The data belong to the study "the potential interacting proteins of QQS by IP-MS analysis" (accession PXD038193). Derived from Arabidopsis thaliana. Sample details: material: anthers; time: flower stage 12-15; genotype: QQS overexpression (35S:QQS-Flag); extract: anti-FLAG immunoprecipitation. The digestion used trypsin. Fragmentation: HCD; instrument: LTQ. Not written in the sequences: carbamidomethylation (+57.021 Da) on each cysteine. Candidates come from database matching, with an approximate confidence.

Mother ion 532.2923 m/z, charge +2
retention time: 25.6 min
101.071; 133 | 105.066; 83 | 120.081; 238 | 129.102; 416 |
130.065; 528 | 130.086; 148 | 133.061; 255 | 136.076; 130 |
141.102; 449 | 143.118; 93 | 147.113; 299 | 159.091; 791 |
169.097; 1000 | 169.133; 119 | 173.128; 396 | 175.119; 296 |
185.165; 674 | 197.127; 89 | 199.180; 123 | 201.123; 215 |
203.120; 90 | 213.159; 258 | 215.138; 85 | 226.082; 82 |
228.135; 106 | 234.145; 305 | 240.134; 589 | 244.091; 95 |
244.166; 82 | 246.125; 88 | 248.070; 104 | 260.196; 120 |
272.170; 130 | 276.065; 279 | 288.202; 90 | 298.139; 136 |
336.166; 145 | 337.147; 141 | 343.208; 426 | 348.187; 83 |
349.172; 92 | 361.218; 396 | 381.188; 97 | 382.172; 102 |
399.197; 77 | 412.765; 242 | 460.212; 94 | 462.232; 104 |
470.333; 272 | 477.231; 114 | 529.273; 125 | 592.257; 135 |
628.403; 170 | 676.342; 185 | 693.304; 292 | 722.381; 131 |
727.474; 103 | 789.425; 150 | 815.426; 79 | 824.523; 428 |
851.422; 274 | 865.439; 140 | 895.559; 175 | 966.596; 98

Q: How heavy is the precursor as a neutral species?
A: 1062.570 Da, from (m/z − 1.00728) × 2.

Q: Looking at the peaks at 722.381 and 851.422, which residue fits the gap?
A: Measured gap 129.041 versus residue mass 129.043: a match to glutamate (E).

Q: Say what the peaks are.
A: y1 +K (147.11); y3 +SN (348.19); y4 +N (462.23); y6 +FL (722.38); y7 +E (851.42); b2 +IV (213.16); y1-18 (129.10); y1-17 (130.09); a2 (185.17); Imm-F (120.08)

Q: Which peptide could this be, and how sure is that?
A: IVEFLNSNK
Confidence: 0.99

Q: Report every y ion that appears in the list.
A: y1, y3, y4, y6 and y7.

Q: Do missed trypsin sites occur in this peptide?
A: The peptide contains none.